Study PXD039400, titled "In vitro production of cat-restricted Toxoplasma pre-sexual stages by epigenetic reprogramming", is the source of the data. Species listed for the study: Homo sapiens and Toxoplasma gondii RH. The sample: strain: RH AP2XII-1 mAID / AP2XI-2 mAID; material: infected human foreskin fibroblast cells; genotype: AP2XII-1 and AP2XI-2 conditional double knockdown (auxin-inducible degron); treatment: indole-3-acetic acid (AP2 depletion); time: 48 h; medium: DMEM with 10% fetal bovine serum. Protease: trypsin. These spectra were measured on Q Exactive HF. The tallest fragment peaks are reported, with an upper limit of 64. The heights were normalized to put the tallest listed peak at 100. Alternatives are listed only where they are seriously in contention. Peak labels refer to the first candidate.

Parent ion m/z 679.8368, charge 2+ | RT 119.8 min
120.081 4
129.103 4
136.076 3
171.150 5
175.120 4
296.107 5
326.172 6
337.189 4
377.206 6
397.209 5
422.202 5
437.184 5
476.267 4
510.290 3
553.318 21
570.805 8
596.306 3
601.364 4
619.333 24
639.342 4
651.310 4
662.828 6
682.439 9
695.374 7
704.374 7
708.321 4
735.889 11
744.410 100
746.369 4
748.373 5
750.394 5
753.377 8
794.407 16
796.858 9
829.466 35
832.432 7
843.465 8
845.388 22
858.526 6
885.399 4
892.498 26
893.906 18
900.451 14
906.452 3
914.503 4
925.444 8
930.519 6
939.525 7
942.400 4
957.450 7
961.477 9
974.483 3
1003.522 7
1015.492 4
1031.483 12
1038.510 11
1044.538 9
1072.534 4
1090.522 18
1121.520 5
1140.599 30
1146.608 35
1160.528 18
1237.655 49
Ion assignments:
- imm(F), 120.081
- y1-18, 129.103
- imm(Y), 136.076
- a2, 171.150
- y3, 377.206
- y4, 476.267
- y5, 639.342
- y6, 753.377
- y7, 900.451
- y8, 1031.483
- y9, 1160.528
Candidates, best first:
1) VVEMFNYVTEK	fairly confident
Mods: none; Monoisotopic mass: 1357.6588 Da; Mass error: +0.2 ppm; Share of listed intensity explained: 11%; Cleavages seen: 7 of 10; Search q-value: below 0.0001; Protein's organism: Toxoplasma gondii; Measured neutral mass: 1357.659 Da; Order taken from the database: T9-K11